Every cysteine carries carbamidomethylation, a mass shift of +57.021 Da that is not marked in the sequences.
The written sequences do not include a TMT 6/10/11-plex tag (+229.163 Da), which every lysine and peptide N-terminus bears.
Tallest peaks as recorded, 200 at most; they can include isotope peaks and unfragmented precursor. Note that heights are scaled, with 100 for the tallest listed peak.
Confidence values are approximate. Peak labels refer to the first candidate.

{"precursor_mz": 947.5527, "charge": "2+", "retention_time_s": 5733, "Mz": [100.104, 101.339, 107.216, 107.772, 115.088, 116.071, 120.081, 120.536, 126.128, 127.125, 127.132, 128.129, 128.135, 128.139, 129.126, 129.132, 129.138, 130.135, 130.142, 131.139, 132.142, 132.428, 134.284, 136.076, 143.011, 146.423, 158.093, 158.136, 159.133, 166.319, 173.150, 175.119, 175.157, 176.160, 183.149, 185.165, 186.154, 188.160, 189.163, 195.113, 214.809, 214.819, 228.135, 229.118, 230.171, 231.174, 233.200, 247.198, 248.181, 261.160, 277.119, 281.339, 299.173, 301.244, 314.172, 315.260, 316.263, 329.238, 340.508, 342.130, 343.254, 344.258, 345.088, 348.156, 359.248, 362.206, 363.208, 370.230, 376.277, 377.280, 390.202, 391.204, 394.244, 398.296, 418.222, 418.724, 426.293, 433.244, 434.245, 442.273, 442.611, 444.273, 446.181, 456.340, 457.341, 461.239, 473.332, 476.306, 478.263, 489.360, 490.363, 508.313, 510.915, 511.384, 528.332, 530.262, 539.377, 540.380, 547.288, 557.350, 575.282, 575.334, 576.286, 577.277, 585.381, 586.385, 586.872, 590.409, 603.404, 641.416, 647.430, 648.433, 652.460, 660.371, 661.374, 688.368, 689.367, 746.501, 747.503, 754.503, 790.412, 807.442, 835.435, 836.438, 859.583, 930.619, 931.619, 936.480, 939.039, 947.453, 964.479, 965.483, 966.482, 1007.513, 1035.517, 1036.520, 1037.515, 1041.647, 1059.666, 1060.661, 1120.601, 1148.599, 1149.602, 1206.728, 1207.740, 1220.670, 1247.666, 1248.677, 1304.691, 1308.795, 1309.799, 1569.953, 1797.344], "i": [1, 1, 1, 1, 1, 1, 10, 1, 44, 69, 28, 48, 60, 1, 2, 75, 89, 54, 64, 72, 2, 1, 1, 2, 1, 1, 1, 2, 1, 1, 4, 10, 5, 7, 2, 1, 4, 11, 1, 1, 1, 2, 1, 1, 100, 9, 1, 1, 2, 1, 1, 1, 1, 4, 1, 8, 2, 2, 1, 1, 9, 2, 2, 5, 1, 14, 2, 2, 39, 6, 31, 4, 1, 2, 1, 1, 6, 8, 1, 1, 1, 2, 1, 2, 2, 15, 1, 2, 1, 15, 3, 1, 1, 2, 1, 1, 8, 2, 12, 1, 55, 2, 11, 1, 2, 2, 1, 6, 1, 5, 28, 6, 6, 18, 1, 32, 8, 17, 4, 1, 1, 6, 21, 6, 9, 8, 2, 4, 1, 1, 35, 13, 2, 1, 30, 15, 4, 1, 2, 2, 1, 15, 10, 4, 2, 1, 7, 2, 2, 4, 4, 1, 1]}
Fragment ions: {"376.277": "y1", "489.360": "y2", "590.409": "y3", "647.430": "y4", "746.501": "y5", "859.583": "y6", "930.619": "y7", "1059.666": "y8", "1206.728": "y9", "390.202": "b1", "461.239": "b2", "575.282": "b3", "688.368": "b4", "835.435": "b5", "964.479": "b6", "1035.517": "b7", "1148.599": "b8", "1247.666": "b9", "1304.691": "b10", "359.248": "y1-NH3", "1041.647": "y8-H2O", "362.206": "a1", "433.244": "a2", "547.288": "a3", "660.371": "a4", "807.442": "a5", "936.480": "a6", "1120.601": "a8", "939.039": "parent-NH3++", "228.135": "int. NL", "261.160": "int. LF", "277.119": "int. FE", "299.173": "int. ANL", "314.172": "int. EAL", "348.156": "int. FEA", "120.081": "immonium F", "230.171": "cleaved tag", "126.128": "reporter", "127.125": "reporter", "127.132": "reporter", "128.129": "reporter", "128.135": "reporter", "128.139": "reporter", "129.126": "reporter", "129.132": "reporter", "129.138": "reporter", "130.135": "reporter", "130.142": "reporter", "131.139": "reporter", "132.142": "reporter isotope", "231.174": "cleaved tag isotope", "363.208": "a1 isotope", "377.280": "y1 isotope", "391.204": "b1 isotope", "434.245": "a2 isotope", "490.363": "y2 isotope", "576.286": "b3 isotope", "648.433": "y4 isotope", "661.374": "a4 isotope", "689.367": "b4 isotope", "747.503": "y5 isotope", "836.438": "b5 isotope", "931.619": "y7 isotope", "965.483": "b6 isotope", "966.482": "b6 2nd isotope", "1036.520": "b7 isotope", "1037.515": "b7 2nd isotope", "1060.661": "y8 isotope", "1149.602": "b8 isotope", "1207.740": "y9 isotope", "1248.677": "b9 isotope"}
Assignment: CANLFEALVGTLK
Estimated confidence: 0.99
Runners-up: n/a
Modified residues: only the fixed ones | Calculated mass: 1893.0800 Da | Share of listed intensity explained: 87% | Cleavages seen: 12 of 12 | Residues the ladder does not order: none

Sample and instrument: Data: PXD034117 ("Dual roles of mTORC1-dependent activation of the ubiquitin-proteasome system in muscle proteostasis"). Sample species: Mus musculus. The sample: material: skeletal muscle. Proteins were digested with trypsin. Spectrometer: Q Exactive HF.